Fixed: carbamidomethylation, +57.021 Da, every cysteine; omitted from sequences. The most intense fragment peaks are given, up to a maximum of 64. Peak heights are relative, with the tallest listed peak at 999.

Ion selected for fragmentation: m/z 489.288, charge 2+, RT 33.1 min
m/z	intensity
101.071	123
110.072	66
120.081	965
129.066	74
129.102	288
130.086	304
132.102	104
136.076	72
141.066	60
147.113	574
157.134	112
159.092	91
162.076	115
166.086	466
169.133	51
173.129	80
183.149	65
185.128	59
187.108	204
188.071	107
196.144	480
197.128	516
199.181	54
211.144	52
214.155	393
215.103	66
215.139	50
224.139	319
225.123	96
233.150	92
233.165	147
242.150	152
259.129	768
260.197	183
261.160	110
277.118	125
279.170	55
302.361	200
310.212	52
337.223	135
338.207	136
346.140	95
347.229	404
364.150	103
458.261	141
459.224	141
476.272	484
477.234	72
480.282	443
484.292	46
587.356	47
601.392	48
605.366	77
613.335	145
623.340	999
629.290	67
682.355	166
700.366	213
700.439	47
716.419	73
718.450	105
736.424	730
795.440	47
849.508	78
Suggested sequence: QLLFESIK
How sure: 0.99
Next best: none
Modified residues: none; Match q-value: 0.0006
Peak labels: 147.113 is y(1) | 260.197 is y(2) | 347.229 is y(3) | 476.272 is y(4) | 623.340 is y(5) | 736.424 is y(6) | 849.508 is y(7) | 242.150 is b(2) | 129.102 is y(1)-H2O | 130.086 is y(1)-NH3 | 458.261 is y(4)-H2O | 224.139 is b(2)-H2O | 225.123 is b(2)-NH3 | 337.223 is b(3)-H2O | 338.207 is b(3)-NH3 | 484.292 is b(4)-H2O | 613.335 is b(5)-H2O | 700.366 is b(6)-H2O | 101.071 is a(1) | 214.155 is a(2) | 480.282 is parent-H2O++ | 233.165 is int LF-CO | 261.160 is int LF | 277.118 is int FE | 346.140 is int FES-H2O | 364.150 is int FES | 477.234 is int LFES | 120.081 is Imm-F

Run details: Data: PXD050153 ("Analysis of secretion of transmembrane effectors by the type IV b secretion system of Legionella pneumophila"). The sample material stems from Legionella pneumophila. The peptides come from proteins digested with trypsin. Spectra were acquired by HCD fragmentation; the instrument was Q Exactive.